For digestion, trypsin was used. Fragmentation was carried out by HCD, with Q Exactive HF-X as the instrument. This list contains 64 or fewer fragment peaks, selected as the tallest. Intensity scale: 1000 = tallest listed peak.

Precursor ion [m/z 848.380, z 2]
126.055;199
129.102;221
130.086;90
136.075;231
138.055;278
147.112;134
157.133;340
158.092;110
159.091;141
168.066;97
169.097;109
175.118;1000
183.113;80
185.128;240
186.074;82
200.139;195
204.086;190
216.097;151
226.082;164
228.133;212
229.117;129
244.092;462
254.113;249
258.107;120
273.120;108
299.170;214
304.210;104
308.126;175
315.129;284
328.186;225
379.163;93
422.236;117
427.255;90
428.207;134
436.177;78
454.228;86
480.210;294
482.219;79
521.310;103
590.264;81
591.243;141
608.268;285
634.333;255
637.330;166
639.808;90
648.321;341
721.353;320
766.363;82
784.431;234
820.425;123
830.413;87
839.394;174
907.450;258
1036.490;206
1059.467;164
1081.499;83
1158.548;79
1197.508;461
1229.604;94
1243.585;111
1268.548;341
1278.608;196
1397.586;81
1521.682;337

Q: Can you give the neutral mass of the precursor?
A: 1694.745 Da, found by subtracting 1.00728 from the m/z and multiplying the difference by 2.

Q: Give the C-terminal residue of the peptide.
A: Lysine, i.e. K.

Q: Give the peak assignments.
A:
147.112 y1 +K
308.126 y2 +C[Carboxymethyl]
379.163 y3 +A
480.210 y4 +T
608.268 y5 +Q
721.353 y6 +I
820.425 y7 +V
907.450 y8 +S
454.228 y8^2
1036.490 y9 +E
1197.508 y10 +C[Carboxymethyl]
1268.548 y11 +A
1397.586 y12 +E
185.128 b2 +AL
299.170 b3 +N
129.102 y1-H2O
130.086 y1-NH3
591.243 y5-NH3
482.219 b5-NH3
157.133 a2
315.129 int. NEA

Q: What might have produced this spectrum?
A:
  ALNEAC[Carboxymethyl]ESVIQTAC[Carboxymethyl]K (confident, 99%)